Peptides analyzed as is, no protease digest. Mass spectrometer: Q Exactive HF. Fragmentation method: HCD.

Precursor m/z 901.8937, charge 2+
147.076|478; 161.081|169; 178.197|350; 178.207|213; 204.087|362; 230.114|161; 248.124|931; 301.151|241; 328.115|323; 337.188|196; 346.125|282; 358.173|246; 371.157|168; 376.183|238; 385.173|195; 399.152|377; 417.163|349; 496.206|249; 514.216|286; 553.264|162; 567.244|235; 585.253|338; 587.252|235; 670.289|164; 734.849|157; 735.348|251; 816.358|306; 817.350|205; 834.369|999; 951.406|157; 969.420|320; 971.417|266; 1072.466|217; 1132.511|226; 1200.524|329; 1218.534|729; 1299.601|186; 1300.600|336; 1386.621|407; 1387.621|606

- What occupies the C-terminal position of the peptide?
  That is glutamine (Q).

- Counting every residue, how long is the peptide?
  Its length is 17 residues.

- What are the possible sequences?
  ETDAPAPASEPETMQTQ, secure

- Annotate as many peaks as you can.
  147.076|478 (y1+); 161.081|169 (?); 178.197|350 (?); 178.207|213 (?); 204.087|362 (?); 230.114|161 (y2-H2O+); 248.124|931 (y2+); 301.151|241 (?); 328.115|323 (b3-H2O+); 337.188|196 (int(APAP)); 346.125|282 (b3+); 358.173|246 (y3-H2O+); 371.157|168 (?); 376.183|238 (y3+); 385.173|195 (int(TDAP)); 399.152|377 (b4-H2O+); 417.163|349 (b4+); 496.206|249 (b5-H2O+); 514.216|286 (b5+); 553.264|162 (int(PAPASE)); 567.244|235 (b6-H2O+); 585.253|338 (b6+); 587.252|235 (int(PETMQ)); 670.289|164 (?); 734.849|157 (?); 735.348|251 (?); 816.358|306 (y7-H2O+); 817.350|205 (?); 834.369|999 (y7+); 951.406|157 (b10-H2O+); 969.420|320 (b10+); 971.417|266 (?); 1072.466|217 (?); 1132.511|226 (?); 1200.524|329 (y11-H2O+); 1218.534|729 (y11+); 1299.601|186 (?); 1300.600|336 (?); 1386.621|407 (y13+); 1387.621|606 (y13+ 13C)

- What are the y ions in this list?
  y1, y2, y3, y7, y11 and y13.